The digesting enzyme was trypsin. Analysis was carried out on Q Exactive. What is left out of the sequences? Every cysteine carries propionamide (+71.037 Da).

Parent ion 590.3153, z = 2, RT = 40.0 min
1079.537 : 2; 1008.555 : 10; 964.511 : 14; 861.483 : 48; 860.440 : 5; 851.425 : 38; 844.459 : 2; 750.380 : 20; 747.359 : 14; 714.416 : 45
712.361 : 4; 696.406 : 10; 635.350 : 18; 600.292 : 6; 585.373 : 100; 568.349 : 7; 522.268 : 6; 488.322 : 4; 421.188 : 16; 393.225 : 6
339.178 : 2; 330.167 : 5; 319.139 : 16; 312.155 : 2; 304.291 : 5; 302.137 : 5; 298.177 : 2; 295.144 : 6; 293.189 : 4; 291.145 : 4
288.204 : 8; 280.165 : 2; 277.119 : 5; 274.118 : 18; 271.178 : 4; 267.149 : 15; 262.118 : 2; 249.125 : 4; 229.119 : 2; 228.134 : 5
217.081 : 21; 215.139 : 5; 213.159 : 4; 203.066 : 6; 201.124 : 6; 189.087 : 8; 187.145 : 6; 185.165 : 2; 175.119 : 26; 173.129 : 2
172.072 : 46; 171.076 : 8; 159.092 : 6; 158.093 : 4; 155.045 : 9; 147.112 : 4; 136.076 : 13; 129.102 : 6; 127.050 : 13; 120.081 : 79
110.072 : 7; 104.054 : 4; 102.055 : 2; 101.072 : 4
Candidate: GNFFEPTVLR - 0.99
Calculated monoisotopic mass: 1178.6084 Da; Error: +6.5 ppm; Explained intensity: 61%; Bond coverage: 7 of 9; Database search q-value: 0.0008; Precursor neutral mass: 1178.616 Da
Interpreted peaks: 102.055: imm(E) | 120.081: imm(F) | 155.045: b2-NH3 | 158.093: y1-NH3 | 172.072: b2 | 173.129: internal TV-CO | 175.119: y1 | 185.165: internal VL-CO | 201.124: internal TV | 213.159: internal VL | 249.125: internal FE-CO | 262.118: internal NF | 267.149: internal FF-CO | 271.178: y2-NH3 | 277.119: internal FE | 280.165: internal PTV-H2O | 288.204: y2 | 291.145: a3 | 293.189: y5²⁺ | 295.144: internal FF | 298.177: internal PTV | 319.139: b3 | 488.322: y4 | 568.349: y5-NH3 | 585.373: y5 | 696.406: y6-H2O | 714.416: y6 | 844.459: y7-NH3 | 861.483: y7 | 1008.555: y8
Probable co-eluting peptide: TDITDLEAFR [z=2] - 217.081: b2 | 330.167: b3 | 393.225: y3 | 522.268: y4 | 635.350: y5 | 750.380: y6 | 851.425: y7 | 964.511: y8 | 1079.537: y9